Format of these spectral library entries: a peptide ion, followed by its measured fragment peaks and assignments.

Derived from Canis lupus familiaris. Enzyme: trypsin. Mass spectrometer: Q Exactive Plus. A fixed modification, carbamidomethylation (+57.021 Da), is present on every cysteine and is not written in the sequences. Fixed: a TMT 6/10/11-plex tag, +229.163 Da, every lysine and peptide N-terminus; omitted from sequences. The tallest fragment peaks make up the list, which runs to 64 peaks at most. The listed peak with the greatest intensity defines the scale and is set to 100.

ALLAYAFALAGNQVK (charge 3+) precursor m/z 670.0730
    101.071/13 = Q immonium
    102.055/5
    103.054/6
    104.053/4
    105.066/10
    105.887/4
    110.072/26
    120.072/5
    120.081/100 = F immonium
    125.071/4
    133.043/5
    136.076/47 = Y immonium
    159.091/6
    175.119/5
    181.060/7
    188.160/8
    213.086/5
    216.098/27
    217.134/7
    229.166/5
    230.170/47 = cleaved tag
    248.181/12
    256.143/5
    269.284/4
    273.211/5 = a1
    301.207/6 = b1
    376.276/52 = y1
    379.162/6
    381.241/11
    400.164/4
    401.160/4
    414.293/4 = b2
    416.234/12
    416.760/15
    457.293/5
    463.310/8
    473.332/4
    475.344/26 = y2
    489.358/9
    514.231/5
    527.376/10 = b3
    550.802/5
    598.410/14 = b4
    612.404/10
    613.275/6
    675.446/5
    726.362/5
    757.429/4
    761.475/22 = b5
    763.373/8
    772.499/7
    774.321/4
    774.465/17 = y5
    832.512/30 = b6
    845.494/6
    873.488/4
    923.531/7
    979.570/5 = b7
    1100.588/5
    1507.951/5
Reliability: very high

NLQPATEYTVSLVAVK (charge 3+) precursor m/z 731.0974
    102.055/10 = E immonium
    110.072/20
    120.081/13
    136.076/62 = Y immonium
    159.092/30
    169.096/6 = int PA
    173.129/11 = int TV-CO
    175.119/6
    176.160/5
    201.123/10 = int TV
    213.087/5 = int TE-H2O
    230.170/66 = cleaved tag
    231.098/7 = int TE
    247.108/8 = int YT-H2O
    248.181/11
    252.134/20 = int PAT-H2O
    265.118/10 = int YT
    270.145/18 = int PAT
    275.102/5
    288.204/6
    293.181/6
    341.708/8
    344.214/8 = b1
    358.138/5
    375.270/5
    376.148/5
    376.276/81 = y1
    377.229/8
    381.177/6
    399.187/6 = int PATE
    418.747/7
    427.752/6
    457.296/14 = b2
    474.328/5
    475.344/54 = y2
    483.268/18
    489.359/11
    519.314/9
    530.311/5
    546.381/59 = y3
    557.358/8 = a3
    584.355/5
    585.356/100 = b3
    589.353/8
    615.322/7
    617.346/21
    624.327/10
    645.289/9
    645.449/44 = y4
    699.364/6
    702.434/6
    708.385/13
    713.478/14
    753.446/26 = b5
    758.539/6 = y5
    836.482/5 = b6-H2O
    845.565/18 = y6
    854.494/18 = b6
    983.536/36 = b7
    1146.595/9 = b8
    1229.642/10 = b9-H2O
    1230.662/5
    1247.635/5 = b9
    1415.728/6 = b11-H2O
Reliability: very high

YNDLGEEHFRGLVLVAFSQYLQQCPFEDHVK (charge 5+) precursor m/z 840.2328
    101.071/19 = Q immonium
    102.055/10 = E immonium
    110.072/21 = H immonium
    120.081/100 = F immonium
    133.043/9 = C(cam) immonium
    136.076/47 = Y immonium
    138.055/7
    159.091/13
    175.119/12
    216.098/11 = int SQ
    217.098/6
    219.112/9 = int AF
    230.170/26 = cleaved tag
    240.098/6
    242.149/12 = int LQ
    248.181/18
    257.124/9 = int QQ
    277.157/7 = int YL
    376.275/46 = y1
    390.716/11
    475.346/21 = y2
    504.769/9
    532.271/7
    544.365/17
    550.799/17 = y7^2
    554.290/7 = b12^3
    587.304/15 = b13^3
    612.401/16 = y3
    613.396/6
    622.303/16 = b3
    624.998/19 = b14^3
    630.815/10 = y8^2
    631.316/13 = y8^2 M+1
    658.347/6
    681.707/7 = b16^3
    682.033/17
    686.332/10 = y9-NH3^2
    727.431/13 = y4
    750.362/23 = y10-NH3^2
    758.876/6 = y10^2
    759.388/7
    791.411/7
    809.333/8
    816.422/7
    830.912/15 = b12^2
    831.424/7
    856.475/7 = y5
    880.464/28 = b13^2
    880.951/20
    882.421/6
    936.999/34 = b14^2
    937.489/22
    986.534/26 = b15^2
    987.523/13
    1022.045/32 = b16^2
    1062.542/6
    1063.536/9
    1100.596/24 = y7
    1101.581/11
    1130.603/7 = b18-NH3^2
    1139.569/6
    1203.120/8 = b19^2
    1260.622/7 = y8
    1998.270/6
Reliability: very high